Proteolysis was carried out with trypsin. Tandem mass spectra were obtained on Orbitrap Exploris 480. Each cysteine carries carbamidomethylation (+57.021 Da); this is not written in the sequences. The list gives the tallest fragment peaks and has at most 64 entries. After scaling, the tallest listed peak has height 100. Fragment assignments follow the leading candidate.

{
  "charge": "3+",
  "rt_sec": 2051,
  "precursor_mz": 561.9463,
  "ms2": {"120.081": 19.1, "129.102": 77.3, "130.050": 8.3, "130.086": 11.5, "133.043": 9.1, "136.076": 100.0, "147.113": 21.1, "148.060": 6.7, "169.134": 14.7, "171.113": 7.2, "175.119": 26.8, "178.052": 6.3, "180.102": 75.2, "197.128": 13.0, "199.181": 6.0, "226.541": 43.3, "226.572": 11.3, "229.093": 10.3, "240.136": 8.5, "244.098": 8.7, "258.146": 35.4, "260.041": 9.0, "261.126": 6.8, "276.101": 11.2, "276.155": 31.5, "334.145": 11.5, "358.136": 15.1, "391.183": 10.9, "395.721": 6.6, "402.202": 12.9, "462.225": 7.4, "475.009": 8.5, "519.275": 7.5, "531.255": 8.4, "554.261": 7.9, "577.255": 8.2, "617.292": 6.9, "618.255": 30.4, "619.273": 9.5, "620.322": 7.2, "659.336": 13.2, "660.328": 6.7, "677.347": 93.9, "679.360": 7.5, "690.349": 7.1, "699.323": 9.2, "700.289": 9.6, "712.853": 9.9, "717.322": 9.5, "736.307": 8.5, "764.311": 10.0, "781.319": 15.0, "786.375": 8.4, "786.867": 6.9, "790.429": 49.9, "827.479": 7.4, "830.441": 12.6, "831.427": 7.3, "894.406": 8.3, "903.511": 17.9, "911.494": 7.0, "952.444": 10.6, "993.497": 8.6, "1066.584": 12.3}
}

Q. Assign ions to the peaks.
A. 147.113 -> y1 +K | 276.155 -> y2 +E | 391.183 -> y3 +D | 519.275 -> y4 +K | 620.322 -> y5 +T | 677.347 -> y6 +G | 790.429 -> y7 +I | 395.721 -> y7++ | 903.511 -> y8 +L | 1066.584 -> y9 +Y | 261.126 -> b2 +LM[+15.9949] | 618.255 -> b5 +NNE | 781.319 -> b6 +Y | 894.406 -> b7 +L | 129.102 -> y1-H2O | 130.086 -> y1-NH3 | 258.146 -> y2-H2O | 659.336 -> y6-H2O | 660.328 -> y6-NH3 | 197.128 -> b2-CH4SO | 358.136 -> b3-NH3 | 554.261 -> b5-CH4SO | 717.322 -> b6-CH4SO | 171.113 -> internal IG | 229.093 -> internal NN | 402.202 -> internal GTKD | 136.076 -> imm. Y

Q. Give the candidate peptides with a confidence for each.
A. LM[+15.9949]NNEYLIGTKDEK
Confidence: 0.99